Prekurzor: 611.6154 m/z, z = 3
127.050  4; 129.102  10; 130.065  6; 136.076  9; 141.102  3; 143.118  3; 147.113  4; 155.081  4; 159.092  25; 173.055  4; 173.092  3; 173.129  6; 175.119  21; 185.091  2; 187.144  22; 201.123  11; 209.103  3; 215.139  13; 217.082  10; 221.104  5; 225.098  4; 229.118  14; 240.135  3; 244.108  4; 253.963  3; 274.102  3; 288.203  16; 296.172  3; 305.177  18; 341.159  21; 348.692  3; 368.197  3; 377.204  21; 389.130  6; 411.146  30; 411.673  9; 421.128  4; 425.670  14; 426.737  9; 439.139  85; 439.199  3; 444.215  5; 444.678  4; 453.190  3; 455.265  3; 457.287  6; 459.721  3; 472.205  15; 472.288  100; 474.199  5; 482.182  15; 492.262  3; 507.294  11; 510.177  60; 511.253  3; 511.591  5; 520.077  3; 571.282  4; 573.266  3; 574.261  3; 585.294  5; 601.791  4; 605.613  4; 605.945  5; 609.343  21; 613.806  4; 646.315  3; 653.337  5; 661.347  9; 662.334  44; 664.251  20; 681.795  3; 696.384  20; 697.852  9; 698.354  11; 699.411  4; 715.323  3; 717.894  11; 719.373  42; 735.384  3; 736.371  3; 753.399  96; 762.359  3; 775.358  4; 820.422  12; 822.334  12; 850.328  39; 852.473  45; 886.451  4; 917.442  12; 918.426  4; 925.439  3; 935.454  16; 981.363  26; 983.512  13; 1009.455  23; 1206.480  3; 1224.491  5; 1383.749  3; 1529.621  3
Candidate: C[Pyro-carbamidomethyl]GTHAPGWMVGSHPSLR
Assignment confidence: fair
Peaks accounted for: 472.288 is y4 | 753.399 is y7 | 439.139 is b4 | 510.177 is b5 | 852.473 is y8 | 662.334 is y12^2 | 850.328 is b8 | 411.146 is a4 | 981.363 is b9 | 159.092 is imm(W) | 175.119 is y1 | 377.204 is y7^2 | 341.159 is internal PGW | 609.343 is y5 | 664.251 is b7 | 696.384 is y6 | 305.177 is y5^2 | 288.203 is y2 | 482.182 is b9-H2O^2 | 425.670 is b8^2 | 983.512 is y9 | 822.334 is a8 | 698.354 is y13^2 M+1 | 201.123 is internal SL | 426.737 is y8^2 | 697.852 is y13^2 | 173.129 is internal SL-CO | 605.945 is precursor-NH3^3 | 585.294 is y10^2 | 1224.491 is b12 | 244.108 is internal GW | 155.081 is internal PG | 421.128 is b4-H2O | 605.613 is precursor-H2O^3 | 613.806 is y11^2 | 225.098 is internal SH | 735.384 is y7-H2O | 296.172 is y5-H2O^2 | 348.692 is y6^2 | 1206.480 is b12-H2O | 492.262 is y9^2 | 455.265 is y4-NH3 | 209.103 is internal HA | 736.371 is y7-NH3 | 368.197 is y7-H2O^2 | 185.091 is internal PS

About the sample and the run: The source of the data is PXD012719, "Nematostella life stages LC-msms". Species sampled: Nematostella vectensis. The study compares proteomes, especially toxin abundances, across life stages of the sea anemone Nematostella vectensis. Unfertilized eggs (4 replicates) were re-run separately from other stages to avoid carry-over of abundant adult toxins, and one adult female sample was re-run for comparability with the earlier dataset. The peptides come from proteins digested with trypsin. Spectra from Q Exactive, fragmentation method HCD.